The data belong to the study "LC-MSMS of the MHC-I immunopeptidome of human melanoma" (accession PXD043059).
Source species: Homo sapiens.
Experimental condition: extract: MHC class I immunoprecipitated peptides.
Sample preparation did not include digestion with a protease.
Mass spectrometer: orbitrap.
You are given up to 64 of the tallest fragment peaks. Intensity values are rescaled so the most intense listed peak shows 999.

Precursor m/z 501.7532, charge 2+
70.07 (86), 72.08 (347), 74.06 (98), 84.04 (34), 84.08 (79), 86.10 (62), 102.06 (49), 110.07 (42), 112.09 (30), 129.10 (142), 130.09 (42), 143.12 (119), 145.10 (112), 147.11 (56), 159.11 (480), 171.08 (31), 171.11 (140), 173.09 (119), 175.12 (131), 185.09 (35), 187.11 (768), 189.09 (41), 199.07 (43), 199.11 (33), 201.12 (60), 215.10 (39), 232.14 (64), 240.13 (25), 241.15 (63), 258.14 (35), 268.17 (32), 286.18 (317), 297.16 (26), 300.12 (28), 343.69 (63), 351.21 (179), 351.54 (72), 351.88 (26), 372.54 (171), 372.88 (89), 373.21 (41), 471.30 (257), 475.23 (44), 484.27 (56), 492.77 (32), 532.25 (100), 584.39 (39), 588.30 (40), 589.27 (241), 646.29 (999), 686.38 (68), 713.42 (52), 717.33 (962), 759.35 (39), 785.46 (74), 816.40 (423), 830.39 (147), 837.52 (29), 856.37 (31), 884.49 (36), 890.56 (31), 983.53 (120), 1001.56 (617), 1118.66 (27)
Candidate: SVVAGGGGGEGR, probability 0.99
Modifications: none
Formula: C39H67N15O16
Calculated mass: 1001.4890 Da
Intensity explained: 59%
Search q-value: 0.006
Protein match: La-related protein 1 (LARP1, Q6PKG0)
Residues: 1040-1051
Protein's organism: Homo sapiens
Measured neutral mass: 1001.492 Da
Peak identities: 175.12 y1 +R, 232.14 y2 +G, 475.23 y5 +GGE, 532.25 y6 +G, 589.27 y7 +G, 646.29 y8 +G, 717.33 y9 +A, 816.40 y10 +V, 187.11 b2 +SV, 286.18 b3 +V, 268.17 b3-H2O, 159.11 a2, 143.12 VA-CO internal, 171.11 VA internal, 72.08 Imm-V, 84.04 Imm-E-H2O, 102.06 Imm-E, 112.09 Imm-R-NH3